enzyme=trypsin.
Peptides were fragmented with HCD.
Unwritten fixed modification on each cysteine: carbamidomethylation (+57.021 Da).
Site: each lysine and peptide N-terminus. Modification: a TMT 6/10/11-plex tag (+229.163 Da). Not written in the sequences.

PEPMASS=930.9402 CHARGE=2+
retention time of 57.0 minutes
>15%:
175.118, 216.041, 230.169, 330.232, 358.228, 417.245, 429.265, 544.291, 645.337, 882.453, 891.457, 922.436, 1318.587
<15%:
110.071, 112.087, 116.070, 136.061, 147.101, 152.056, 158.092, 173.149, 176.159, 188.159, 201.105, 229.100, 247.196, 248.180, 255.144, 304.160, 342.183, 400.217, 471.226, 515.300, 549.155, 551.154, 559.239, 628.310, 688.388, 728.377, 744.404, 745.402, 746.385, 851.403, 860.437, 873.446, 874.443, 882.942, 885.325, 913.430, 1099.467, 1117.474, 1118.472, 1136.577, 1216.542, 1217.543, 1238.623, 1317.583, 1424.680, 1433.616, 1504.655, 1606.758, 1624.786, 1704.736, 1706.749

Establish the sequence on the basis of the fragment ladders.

Since the precursor at m/z 930.9402 has charge 2+, its neutral mass is 1859.866 Da.

y series | from C-terminus | start H2O + H+ (19.018):
y1 175.118: +156.100 = R
y2 304.160: +129.042 = E
y3 417.245: +113.085 = L/I
y ion 744.404: +327.159 = a stretch of undetermined residues
y ion 1317.583: +573.179 = a stretch of undetermined residues
Remainder from the last y ion to MH+: 543.29 = a gap that could be Q + W, after taking off the terminal +229.16

In the b series, reading runs from the N-terminus and begins at a proton (1.007):
b1 358.228: +357.221 = Q with the terminal +229.16
b2 429.265: +71.037 = A
b3 544.291: +115.026 = D
b4 645.337: +101.046 = T
b5 746.385: +101.048 = T
b6 874.443: +128.058 = Q
b7 1117.474: +243.031 = Y(+79.97)
b8 1216.542: +99.068 = V

Across the two ladders, b 1216.542 to the complement of y 417.245: 228.09 = a gap that could be D + L/I, or E + V, or M + P, or N + N

Combined: QADTTQY(+79.97)V[228.09 Da]LER. These steps give only the mass of each gap. Each L may be isoleucine.

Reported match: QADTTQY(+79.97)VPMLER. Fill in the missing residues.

Gap 228.09 -> PM (228.093)
Its calculated mass is 1859.869 Da, and the precursor gives 1859.866.

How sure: 0.99
Matched peaks:
Imm-R-NH3: 112.087
y1-NH3: 158.092
y1: 175.118
int(PM-CO): 201.105
Imm-Y(ph): 216.041
int(PM): 229.100
whole tag: 230.169
y2: 304.160
a1: 330.232
int(PML): 342.183
b1: 358.228
y3-NH3: 400.217
y3: 417.245
b2: 429.265
int(PMLE): 471.226
b3: 544.291
b4-NH3: 628.310
b4: 645.337
b5-H2O: 728.377
y6: 744.404
b5: 746.385
b6: 874.443
b7-H2O: 1099.467
b7: 1117.474
b7 isotope: 1118.472
b8: 1216.542
b8 isotope: 1217.543
y10: 1317.583